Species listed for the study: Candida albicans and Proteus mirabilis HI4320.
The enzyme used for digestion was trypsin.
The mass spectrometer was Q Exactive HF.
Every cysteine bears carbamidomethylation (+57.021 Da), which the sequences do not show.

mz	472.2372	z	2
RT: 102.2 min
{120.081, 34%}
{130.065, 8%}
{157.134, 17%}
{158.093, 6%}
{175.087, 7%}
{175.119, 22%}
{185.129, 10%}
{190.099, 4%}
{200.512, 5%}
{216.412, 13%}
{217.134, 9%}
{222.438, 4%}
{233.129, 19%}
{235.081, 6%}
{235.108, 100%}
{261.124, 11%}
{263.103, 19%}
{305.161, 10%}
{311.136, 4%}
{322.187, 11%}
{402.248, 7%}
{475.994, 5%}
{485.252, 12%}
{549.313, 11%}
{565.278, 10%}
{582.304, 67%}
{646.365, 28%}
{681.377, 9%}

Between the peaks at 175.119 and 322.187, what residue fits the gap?
That is a gap of 147.068, so it matches phenylalanine (F) (residue mass 147.068).

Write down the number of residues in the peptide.
Length: 7 residues.

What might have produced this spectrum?
DFVPYFR 99%

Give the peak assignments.
175.119 [y(1)], 322.187 [y(2)], 485.252 [y(3)], 582.304 [y(4)], 681.377 [y(5)], 263.103 [b(2)], 158.093 [y(1)-NH3], 305.161 [y(2)-NH3], 565.278 [y(4)-NH3], 235.108 [a(2)], 233.129 [int. PY-CO], 261.124 [int. PY], 311.136 [int. YF], 120.081 [imm F]